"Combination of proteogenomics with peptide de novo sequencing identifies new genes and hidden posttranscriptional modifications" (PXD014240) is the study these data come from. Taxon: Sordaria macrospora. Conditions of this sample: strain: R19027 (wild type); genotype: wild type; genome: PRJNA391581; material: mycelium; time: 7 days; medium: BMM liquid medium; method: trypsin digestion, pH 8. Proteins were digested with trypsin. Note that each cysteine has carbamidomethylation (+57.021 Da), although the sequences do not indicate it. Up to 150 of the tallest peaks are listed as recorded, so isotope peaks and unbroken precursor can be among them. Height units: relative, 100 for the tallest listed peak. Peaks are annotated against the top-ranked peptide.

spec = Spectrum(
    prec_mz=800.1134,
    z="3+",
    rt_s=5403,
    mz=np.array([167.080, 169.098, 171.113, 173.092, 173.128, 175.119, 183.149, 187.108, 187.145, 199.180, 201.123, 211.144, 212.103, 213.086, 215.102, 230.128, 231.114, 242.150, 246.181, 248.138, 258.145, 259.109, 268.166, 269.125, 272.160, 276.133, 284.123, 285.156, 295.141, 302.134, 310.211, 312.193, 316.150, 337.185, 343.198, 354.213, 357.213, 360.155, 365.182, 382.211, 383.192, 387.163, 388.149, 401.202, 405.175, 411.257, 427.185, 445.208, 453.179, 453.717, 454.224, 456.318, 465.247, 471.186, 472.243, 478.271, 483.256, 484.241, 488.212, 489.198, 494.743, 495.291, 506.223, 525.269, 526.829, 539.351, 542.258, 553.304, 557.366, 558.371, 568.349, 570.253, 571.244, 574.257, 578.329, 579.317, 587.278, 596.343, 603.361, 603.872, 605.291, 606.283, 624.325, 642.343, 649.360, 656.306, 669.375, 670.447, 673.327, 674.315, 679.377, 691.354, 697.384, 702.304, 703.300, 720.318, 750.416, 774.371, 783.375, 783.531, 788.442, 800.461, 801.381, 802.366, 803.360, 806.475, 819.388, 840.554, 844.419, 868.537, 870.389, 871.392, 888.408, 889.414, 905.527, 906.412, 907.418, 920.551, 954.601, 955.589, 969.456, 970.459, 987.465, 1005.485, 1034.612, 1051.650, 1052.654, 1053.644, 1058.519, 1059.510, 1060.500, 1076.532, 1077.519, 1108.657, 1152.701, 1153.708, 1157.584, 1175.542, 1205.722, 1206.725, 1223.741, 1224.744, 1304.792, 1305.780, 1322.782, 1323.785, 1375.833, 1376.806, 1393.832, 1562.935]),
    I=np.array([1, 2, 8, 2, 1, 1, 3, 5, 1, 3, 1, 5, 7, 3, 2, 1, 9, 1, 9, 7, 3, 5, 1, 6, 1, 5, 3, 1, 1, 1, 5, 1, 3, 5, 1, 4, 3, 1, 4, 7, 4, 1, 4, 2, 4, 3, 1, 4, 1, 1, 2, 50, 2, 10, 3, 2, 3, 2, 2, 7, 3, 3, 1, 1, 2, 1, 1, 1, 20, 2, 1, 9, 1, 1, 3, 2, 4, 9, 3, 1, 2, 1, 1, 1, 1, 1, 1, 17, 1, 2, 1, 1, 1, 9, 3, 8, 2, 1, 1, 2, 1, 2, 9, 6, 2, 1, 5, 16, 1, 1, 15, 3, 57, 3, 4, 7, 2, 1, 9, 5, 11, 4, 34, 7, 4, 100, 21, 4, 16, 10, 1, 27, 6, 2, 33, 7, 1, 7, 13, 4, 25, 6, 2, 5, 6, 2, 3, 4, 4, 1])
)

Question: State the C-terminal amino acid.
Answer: Lysine, written K.

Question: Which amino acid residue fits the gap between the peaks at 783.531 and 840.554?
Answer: gap=57.023; residue=glycine (G); residue mass=57.021

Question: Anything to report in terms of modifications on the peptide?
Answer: No, none to report.

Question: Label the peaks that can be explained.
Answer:
mz,ion
1051.650,y10
888.408,b8-H2O
456.318,y4
987.465,b9-H2O
1152.701,y11
1076.532,b10
1223.741,y12
1052.654,y10 M+1
557.366,y5
670.447,y6
840.554,y8
1058.519,b10-H2O
1205.722,y12-H2O
596.343,int PNGLIT
954.601,y9
246.181,y2
702.304,b6-H2O
720.318,b6
171.113,int VA
1005.485,b9
248.138,a2
906.412,b8
489.198,b4-NH3
1153.708,y11 M+1
382.211,int PNGL
212.103,int PN
1224.744,y12 M+1
269.125,int PNG
802.366,b7-NH3
211.144,int PI
310.211,int PIV
259.109,b2-NH3
1305.780,y13-NH3
187.108,int VS
819.388,b7
276.133,b2
1206.725,y12-H2O M+1
1034.612,y10-NH3
1393.832,y14
587.278,b5-H2O
388.149,b3-NH3
1376.806,y14-NH3
405.175,b3
495.291,int PNGLI
603.361,y12-H2O++
411.257,int TPIV
284.123,int DVS-H2O
889.414,b8-H2O M+1
1375.833,y14-H2O
258.145,int SVA
183.149,int PI-CO
357.213,int VSVA
316.150,int TVD
558.371,y5 M+1
215.102,int VD
605.291,b5
783.531,y7
169.098,int VS-H2O
907.418,b8 M+1
173.092,int AT
401.202,int VDVS
1304.792,y13-H2O
488.212,b4-H2O
242.150,int AVA
1157.584,b11-H2O
285.156,int NGL
272.160,int VAT
312.193,int ITP
506.223,b4
539.351,y5-H2O
173.128,int TV-CO
201.123,int TV
343.198,int AVAT
302.134,int DVS
387.163,b3-H2O

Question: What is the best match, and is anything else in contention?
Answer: QFETVDVSVAVATPNGLITPIVK (almost certain, 99%)

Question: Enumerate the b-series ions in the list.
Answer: b2, b3, b4, b5, b6, b7, b8, b9 and b10.